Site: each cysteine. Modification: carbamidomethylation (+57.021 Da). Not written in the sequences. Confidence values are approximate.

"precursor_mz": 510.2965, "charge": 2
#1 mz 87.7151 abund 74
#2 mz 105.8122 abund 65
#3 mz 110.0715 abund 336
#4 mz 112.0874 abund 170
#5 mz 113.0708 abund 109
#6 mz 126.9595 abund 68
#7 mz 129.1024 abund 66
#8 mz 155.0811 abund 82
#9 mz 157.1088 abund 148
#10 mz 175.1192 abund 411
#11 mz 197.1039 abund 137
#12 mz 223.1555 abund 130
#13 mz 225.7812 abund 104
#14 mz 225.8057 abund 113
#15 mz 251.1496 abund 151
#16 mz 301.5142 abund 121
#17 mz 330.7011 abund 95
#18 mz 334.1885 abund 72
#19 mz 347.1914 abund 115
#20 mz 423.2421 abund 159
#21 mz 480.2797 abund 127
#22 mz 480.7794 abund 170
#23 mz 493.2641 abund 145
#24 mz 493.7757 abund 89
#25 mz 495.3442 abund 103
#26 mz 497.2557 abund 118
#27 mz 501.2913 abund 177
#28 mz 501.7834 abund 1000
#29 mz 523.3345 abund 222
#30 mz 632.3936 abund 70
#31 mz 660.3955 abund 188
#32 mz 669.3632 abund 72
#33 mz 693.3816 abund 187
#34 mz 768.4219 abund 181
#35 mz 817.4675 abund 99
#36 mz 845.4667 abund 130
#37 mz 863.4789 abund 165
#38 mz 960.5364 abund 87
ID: RGLPVHGQR, high, 99%
Mods: none
Molecular formula: C43H74N18O11
Calculated monoisotopic mass: 1018.5784 Da
Error: +0.0 ppm
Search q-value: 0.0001
Taxon: Streptomyces peucetius
Observed mass: 1018.578 Da
Interpreted peaks:
175.1192: y1
497.2557: y4
693.3816: y6
347.1914: y6++
863.4789: y8
523.3345: b5
660.3955: b6
330.7011: b6++
845.4667: b8
423.2421: b8++
157.1088: y1-H2O
197.1039: b2-NH3
495.3442: a5
501.2913: parent-H2O++
501.7834: parent-NH3++
334.1885: PVH internal
110.0715: immonium H
112.0874: immonium R-NH3

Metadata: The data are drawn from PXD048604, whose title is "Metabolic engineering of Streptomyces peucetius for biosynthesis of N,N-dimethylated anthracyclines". Organism: Streptomyces peucetius subsp. caesius. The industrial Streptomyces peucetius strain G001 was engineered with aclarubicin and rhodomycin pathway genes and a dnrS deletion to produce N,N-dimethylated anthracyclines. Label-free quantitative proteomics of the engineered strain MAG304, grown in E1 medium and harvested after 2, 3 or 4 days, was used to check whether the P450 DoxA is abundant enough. For digestion, trypsin was used. Acquisition: HCD on Q Exactive HF.